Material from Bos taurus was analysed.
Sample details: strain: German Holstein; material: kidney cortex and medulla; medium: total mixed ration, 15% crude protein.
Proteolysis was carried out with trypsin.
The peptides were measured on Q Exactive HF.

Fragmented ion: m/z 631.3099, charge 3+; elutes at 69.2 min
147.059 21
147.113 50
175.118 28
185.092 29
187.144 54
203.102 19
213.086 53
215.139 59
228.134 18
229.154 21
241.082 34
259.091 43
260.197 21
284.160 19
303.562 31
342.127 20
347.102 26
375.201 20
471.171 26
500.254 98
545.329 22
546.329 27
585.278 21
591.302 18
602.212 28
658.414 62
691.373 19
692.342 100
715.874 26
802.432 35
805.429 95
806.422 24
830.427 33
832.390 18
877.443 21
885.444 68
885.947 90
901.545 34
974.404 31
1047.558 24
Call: ITSAPDMEEILTESEVK, 99%
Elemental formula: C80H134N18O32S
Cleavages seen: 8 of 16
Precursor neutral mass: 1890.908 Da
Residues whose order the peaks leave open: I1-T2, S3-D6, M7-E8, E13-V16
Fragment matches:
147.059 21 ?
147.113 50 y1
175.118 28 ?
185.092 29 ?
187.144 54 a2
203.102 19 ?
213.086 53 ?
215.139 59 b2
228.134 18 ?
229.154 21 y2-NH3
241.082 34 ?
259.091 43 ?
260.197 21 ?
284.160 19 b3-H2O
303.562 31 ?
342.127 20 ?
347.102 26 ?
375.201 20 ?
471.171 26 ?
500.254 98 ?
545.329 22 ?
546.329 27 ?
585.278 21 b6
591.302 18 y5
602.212 28 PDMEE internal
658.414 62 ?
691.373 19 ?
692.342 100 y6
715.874 26 ?
802.432 35 ?
805.429 95 y7
806.422 24 ?
830.427 33 ?
832.390 18 ?
877.443 21 ?
885.444 68 ?
885.947 90 ?
901.545 34 ?
974.404 31 b9
1047.558 24 y9